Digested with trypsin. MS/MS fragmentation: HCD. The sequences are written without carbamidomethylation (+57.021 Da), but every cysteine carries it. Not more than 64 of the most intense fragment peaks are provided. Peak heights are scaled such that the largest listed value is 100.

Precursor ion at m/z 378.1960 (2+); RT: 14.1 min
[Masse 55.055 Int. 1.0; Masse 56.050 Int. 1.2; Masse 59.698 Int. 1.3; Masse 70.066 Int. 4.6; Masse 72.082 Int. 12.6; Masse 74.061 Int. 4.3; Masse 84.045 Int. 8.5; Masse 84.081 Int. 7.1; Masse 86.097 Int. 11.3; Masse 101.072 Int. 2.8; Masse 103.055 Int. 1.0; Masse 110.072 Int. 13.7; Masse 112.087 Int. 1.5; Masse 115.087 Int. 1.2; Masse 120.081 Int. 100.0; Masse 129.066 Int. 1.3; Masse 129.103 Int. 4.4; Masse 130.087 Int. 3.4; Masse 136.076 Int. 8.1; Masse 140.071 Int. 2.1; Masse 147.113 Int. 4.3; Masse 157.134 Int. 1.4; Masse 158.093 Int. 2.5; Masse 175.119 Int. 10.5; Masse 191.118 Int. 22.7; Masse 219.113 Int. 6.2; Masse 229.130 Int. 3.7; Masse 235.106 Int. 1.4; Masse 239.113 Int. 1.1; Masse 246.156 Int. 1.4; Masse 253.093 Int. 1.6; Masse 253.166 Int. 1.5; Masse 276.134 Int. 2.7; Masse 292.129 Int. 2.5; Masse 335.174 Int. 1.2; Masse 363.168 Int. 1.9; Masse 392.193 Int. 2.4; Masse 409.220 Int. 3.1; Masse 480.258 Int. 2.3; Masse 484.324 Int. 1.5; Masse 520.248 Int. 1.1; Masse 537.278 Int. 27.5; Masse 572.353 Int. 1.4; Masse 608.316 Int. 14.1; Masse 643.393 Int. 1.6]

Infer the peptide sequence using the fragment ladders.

With a charge of 2+, the precursor at m/z 378.1960 amounts to 754.377 Da as a neutral molecule.

y ladder, read from the C-terminal end, beginning with water plus a proton (19.018):
y1 175.119: +156.101 = R
y2 246.156: +71.037 = A
y3 409.220: +163.064 = Y
y4 480.258: +71.038 = A
y5 537.278: +57.020 = G
y6 608.316: +71.038 = A
Between the last y ion and the whole peptide (MH+): 147.07 = F

b ions, from the N-terminus, starting at a proton (1.007):
b2 219.113: +218.106 = a gap, perhaps A + F
b3 276.134: +57.021 = G

Spectrum assigned to FAGAYAR (calc. 754.376 Da).

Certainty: high, 99%
Explained peaks:
101.072,internal AG-CO
112.087,R-NH3 immonium
120.081,F immonium
129.066,internal AG
136.076,Y immonium
158.093,y1-NH3+
175.119,y1+
191.118,a2+
219.113,b2+
229.130,y2-NH3+
235.106,internal AY
246.156,y2+
276.134,b3+
292.129,internal GAY
363.168,internal AGAY
392.193,y3-NH3+
409.220,y3+
480.258,y4+
520.248,y5-NH3+
537.278,y5+
608.316,y6+